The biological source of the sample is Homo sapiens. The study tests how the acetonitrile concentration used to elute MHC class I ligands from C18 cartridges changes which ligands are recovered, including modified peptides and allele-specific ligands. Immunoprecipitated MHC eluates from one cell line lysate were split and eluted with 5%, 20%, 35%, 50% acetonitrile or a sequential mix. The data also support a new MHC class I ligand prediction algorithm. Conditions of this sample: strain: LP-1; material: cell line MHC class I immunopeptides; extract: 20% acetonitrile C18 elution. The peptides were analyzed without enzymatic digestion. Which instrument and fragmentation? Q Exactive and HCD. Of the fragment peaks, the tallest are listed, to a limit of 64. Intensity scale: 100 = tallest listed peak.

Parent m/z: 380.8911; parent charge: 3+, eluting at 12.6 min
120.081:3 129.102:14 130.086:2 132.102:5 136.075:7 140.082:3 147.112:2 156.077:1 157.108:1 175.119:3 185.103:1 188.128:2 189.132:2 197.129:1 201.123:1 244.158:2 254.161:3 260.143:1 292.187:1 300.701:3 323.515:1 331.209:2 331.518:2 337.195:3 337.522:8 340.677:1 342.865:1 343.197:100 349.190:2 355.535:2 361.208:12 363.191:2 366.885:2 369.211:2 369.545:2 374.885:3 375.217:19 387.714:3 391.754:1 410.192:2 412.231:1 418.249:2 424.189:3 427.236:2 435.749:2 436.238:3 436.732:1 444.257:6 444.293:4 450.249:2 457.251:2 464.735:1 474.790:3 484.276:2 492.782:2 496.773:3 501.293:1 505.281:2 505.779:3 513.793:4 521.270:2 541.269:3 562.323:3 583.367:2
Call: PRASERGVRL [confident]
Mods: none | Molecular formula: C47H85N19O14 | Calculated mass: 1139.6523 Da | Backbone bonds with an ion: 6 of 9 | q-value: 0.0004 | Organism: Homo sapiens | Measured neutral mass: 1139.651 Da | Residues whose order the peaks leave open: P1-R2, A3-S4, G7-V8
Peak identities:
120.081 3 n/a
129.102 14 n/a
130.086 2 n/a
132.102 5 y1
136.075 7 n/a
140.082 3 n/a
147.112 2 n/a
156.077 1 n/a
157.108 1 n/a
175.119 3 n/a
185.103 1 n/a
188.128 2 n/a
189.132 2 n/a
197.129 1 n/a
201.123 1 n/a
244.158 2 n/a
254.161 3 b2
260.143 1 n/a
292.187 1 y5-NH3^2
300.701 3 y5^2
323.515 1 n/a
331.209 2 n/a
331.518 2 n/a
337.195 3 n/a
337.522 8 n/a
340.677 1 b6-NH3^2
342.865 1 n/a
343.197 100 n/a
349.190 2 b6^2
355.535 2 n/a
361.208 12 n/a
363.191 2 n/a
366.885 2 n/a
369.211 2 n/a
369.545 2 n/a
374.885 3 precursor-H2O^3
375.217 19 precursor-NH3^3
387.714 3 n/a
391.754 1 n/a
410.192 2 n/a
412.231 1 b4
418.249 2 n/a
424.189 3 n/a
427.236 2 b8^2
435.749 2 n/a
436.238 3 n/a
436.732 1 n/a
444.257 6 y8^2
444.293 4 y4
450.249 2 n/a
457.251 2 n/a
464.735 1 n/a
474.790 3 n/a
484.276 2 n/a
492.782 2 n/a
496.773 3 b9-NH3^2
501.293 1 n/a
505.281 2 b9^2
505.779 3 b9^2 13C
513.793 4 y9-NH3^2
521.270 2 n/a
541.269 3 b5
562.323 3 n/a
583.367 2 y5-NH3